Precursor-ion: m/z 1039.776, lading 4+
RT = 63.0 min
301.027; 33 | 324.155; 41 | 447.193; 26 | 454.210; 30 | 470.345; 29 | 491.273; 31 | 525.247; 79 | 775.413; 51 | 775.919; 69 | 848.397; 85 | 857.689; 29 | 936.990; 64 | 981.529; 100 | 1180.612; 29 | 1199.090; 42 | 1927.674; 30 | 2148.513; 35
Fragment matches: y9 at 981.529 | y9++ at 491.273 | y15++ at 775.413 | y18++ +PPE at 936.990 | y23++ at 1199.090 | b11 at 1180.612 | internal-PPE at 324.155 | internal-QPPM at 454.210 | internal-PPMQA at 525.247 | y15++ M+1 at 775.919
Ranked matches:
#1 SLDGINNLKPQPPQEQPPMQAPPEPPTATTPPATENPKK 60%
Observed mass: 4155.075 Da

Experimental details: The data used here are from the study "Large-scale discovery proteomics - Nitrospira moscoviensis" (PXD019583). Taxonomy: Nitrospira moscoviensis. Sample details: run type: fraction series; strain: M-1; genome: NZ_CP011801.1; material: cells; medium: NOB mineral salts medium with nitrite; setting: membrane bioreactor, steady state; extract: soluble protein fraction, high pH reversed-phase fractionated; fraction: high pH fraction 5. Proteins were digested with trypsin. The instrument was Q Exactive.